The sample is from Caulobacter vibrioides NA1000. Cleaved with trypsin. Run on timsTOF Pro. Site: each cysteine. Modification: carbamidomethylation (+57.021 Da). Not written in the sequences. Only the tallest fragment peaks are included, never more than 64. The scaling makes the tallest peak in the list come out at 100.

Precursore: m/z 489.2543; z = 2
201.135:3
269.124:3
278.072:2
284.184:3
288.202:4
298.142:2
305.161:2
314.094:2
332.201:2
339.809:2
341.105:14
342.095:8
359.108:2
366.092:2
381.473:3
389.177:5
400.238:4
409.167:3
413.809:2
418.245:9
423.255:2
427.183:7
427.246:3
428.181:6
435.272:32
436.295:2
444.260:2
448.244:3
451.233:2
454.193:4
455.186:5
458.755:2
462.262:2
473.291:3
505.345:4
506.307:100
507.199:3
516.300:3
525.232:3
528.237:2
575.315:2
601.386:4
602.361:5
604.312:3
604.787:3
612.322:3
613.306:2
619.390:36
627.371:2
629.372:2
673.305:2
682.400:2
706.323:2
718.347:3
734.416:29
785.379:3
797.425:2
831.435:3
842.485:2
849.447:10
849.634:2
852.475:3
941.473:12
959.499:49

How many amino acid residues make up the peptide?
Residue count: 8.

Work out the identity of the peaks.
y2: 288.202
y3: 435.272
y4: 506.307
y5: 619.390
y6: 734.416
y7: 849.447
y3-NH3: 418.245
y5-NH3: 602.361
y7-H2O: 831.435
b3-H2O: 341.105
b3-NH3: 342.095
b4-H2O: 454.193
b5-H2O: 525.232
b7-H2O: 785.379

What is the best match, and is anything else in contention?
QDDLAFLR (99%)

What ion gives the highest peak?
That peak, m/z 506.307, is y4: the last 4 residues (AFLR), charge 1+.